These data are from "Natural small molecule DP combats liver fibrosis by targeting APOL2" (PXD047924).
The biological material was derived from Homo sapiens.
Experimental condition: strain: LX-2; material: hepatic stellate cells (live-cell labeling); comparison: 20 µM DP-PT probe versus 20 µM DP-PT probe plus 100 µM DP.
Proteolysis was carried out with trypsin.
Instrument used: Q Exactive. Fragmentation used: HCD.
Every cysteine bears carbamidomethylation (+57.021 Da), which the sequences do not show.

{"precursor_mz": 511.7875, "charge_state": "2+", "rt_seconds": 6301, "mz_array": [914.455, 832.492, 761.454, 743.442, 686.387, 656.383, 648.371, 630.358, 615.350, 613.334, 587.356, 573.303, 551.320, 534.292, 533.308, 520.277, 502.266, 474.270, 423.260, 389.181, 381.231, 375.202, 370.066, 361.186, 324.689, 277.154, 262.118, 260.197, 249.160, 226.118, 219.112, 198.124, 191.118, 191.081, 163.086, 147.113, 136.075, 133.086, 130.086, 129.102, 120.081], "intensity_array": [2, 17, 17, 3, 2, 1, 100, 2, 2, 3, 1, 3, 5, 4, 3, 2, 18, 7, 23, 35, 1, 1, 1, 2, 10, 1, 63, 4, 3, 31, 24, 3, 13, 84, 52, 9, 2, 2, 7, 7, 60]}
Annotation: {"147.113": "y1 +K", "260.197": "y2 +L", "423.260": "y3 +Y", "551.320": "y4 +Q", "648.371": "y5 +P", "324.689": "y5^2", "761.454": "y6 +L", "381.231": "y6^2", "832.492": "y7 +A", "191.081": "b1 +(carb)-F", "262.118": "b2 +A", "375.202": "b3 +L", "129.102": "y1-H2O", "130.086": "y1-NH3", "533.308": "y4-H2O", "534.292": "y4-NH3", "163.086": "a1", "198.124": "PQ-CO internal", "226.118": "PQ internal", "249.160": "YL-CO internal", "277.154": "YL internal", "389.181": "PQY internal", "502.266": "LPQY internal", "120.081": "Imm-F", "136.075": "Imm-Y"}
Shortlist:
1) (carb)-FALPQYLK | fairly confident
Mods: carbamylation on the N-terminus | Calculated mass: 1021.5597 Da | Cleavages seen: 7 of 7 | Taxon: Bos taurus